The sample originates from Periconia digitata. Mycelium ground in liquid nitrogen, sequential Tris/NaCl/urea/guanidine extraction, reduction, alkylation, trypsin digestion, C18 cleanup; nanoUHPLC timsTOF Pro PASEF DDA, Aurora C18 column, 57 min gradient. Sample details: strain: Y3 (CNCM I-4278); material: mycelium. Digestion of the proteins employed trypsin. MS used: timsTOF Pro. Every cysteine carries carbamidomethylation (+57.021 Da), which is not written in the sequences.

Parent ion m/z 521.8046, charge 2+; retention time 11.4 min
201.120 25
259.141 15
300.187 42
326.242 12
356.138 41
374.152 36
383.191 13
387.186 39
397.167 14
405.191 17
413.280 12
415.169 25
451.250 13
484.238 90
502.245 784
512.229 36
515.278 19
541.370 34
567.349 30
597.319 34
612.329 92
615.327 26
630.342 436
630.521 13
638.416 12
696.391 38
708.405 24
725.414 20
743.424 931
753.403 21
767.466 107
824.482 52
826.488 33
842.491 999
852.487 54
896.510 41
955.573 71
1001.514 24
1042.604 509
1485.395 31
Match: SLVLKPEEK
Estimated probability: 99%
Alternative assignments: none
Matched intensity: 89% | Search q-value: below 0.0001 | Precursor neutral mass: 1041.595 Da
Peak assignments: b2 at 201.120, b3 at 300.187, internal LVL at 326.242, y3-H2O at 387.186, y3 at 405.191, b4 at 413.280, y4-H2O at 484.238, y4 at 502.245, b5 at 541.370, y5-H2O at 612.329, y5 at 630.342, b6 at 638.416, y6-H2O at 725.414, y6 at 743.424, b7 at 767.466, y7-H2O at 824.482, y7 at 842.491, b8 at 896.510, y8 at 955.573, prec at 1042.604